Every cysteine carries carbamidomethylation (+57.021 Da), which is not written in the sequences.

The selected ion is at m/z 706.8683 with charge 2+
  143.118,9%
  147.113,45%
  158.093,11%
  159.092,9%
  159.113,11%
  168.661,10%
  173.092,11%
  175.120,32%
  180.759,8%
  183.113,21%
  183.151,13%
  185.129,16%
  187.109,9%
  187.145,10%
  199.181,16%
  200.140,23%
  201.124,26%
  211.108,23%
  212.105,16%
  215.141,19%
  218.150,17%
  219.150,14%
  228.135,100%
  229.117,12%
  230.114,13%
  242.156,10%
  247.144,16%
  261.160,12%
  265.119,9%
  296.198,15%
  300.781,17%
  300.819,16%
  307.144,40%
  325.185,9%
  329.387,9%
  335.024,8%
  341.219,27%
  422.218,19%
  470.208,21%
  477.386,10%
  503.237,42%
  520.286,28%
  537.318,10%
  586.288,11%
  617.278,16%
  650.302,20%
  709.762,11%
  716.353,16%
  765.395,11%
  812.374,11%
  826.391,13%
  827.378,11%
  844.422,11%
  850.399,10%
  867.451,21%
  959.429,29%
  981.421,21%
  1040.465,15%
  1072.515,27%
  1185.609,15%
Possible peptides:
- LNLLDQVFYCK, 0.99
Mods: only the fixed ones
Formula: C65H101N15O18S
Precursor error: +3.6 ppm
Bonds covered: 8 of 10
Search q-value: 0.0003
Protein: FYVE, RhoGEF and PH domain-containing protein 4 (Fgd4, O88387)
Protein positions: 225-235
Organism: Rattus norvegicus
Stretches of unproven order: L1-N2, D5-Q6
Peak labels: y1 at 147.113 | a2 at 200.140 | b2-17 at 211.108 | b2 at 228.135 | y2 at 307.144 | b3 at 341.219 | y3 at 470.208 | y4 at 617.278 | y5 at 716.353 | y6-17 at 827.378 | y7 at 959.429 | y8 at 1072.515 | y9 at 1185.609

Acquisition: The sample originates from Rattus norvegicus. For digestion, trypsin was used. Peptides were fragmented with HCD and the spectra were recorded on Q Exactive.